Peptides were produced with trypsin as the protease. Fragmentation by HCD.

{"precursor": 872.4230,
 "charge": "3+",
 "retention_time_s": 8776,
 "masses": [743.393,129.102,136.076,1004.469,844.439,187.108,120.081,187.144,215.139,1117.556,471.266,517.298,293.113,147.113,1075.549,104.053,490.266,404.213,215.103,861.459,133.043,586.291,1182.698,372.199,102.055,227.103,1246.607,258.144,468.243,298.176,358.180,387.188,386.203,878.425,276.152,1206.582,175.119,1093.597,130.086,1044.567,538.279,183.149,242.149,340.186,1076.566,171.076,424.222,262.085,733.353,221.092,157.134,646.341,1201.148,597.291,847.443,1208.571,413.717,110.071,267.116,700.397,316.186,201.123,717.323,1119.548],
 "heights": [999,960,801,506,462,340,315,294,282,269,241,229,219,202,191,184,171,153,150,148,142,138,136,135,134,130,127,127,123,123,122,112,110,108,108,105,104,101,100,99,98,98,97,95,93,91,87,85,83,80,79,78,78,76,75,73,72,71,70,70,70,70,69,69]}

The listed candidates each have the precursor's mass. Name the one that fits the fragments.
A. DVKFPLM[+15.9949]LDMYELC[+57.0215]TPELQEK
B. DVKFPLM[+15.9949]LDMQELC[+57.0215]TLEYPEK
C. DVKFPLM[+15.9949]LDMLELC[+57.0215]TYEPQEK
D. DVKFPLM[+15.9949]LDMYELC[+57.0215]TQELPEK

A, i.e. DVKFPLM[+15.9949]LDMYELC[+57.0215]TPELQEK. Ion types: b and y; matched: 19 for A, 11 for B, 11 for C and 17 for D.

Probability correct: 0.99
Interpreted peaks: 743.393 = y6, 129.102 = y1-H2O, 136.076 = Imm-Y, 1004.469 = y8, 844.439 = y7, 187.108 = a2, 120.081 = Imm-F, 1117.556 = y9, 471.266 = internal PLM[+15.9949]L, 517.298 = y4, 293.113 = internal YE, 147.113 = y1, 1075.549 = b9, 104.053 = Imm-M, 490.266 = b4, 404.213 = y3, 215.103 = b2, 133.043 = Imm-C(cam), 586.291 = internal PLM[+15.9949]LD, 372.199 = y6^2, 102.055 = Imm-E, 227.103 = internal PE, 1246.607 = y10, 258.144 = y2-H2O, 468.243 = internal PELQ, 358.180 = internal PLM[+15.9949], 387.188 = y3-NH3, 386.203 = y3-H2O, 276.152 = y2, 1206.582 = b10, 130.086 = y1-NH3, 538.279 = b9^2, 242.149 = internal LQ, 340.186 = internal PEL, 424.222 = b7^2, 262.085 = internal C[+57.0215]T, 646.341 = y5, 597.291 = internal PELQE, 847.443 = b7, 413.717 = y7-H2O^2, 700.397 = b6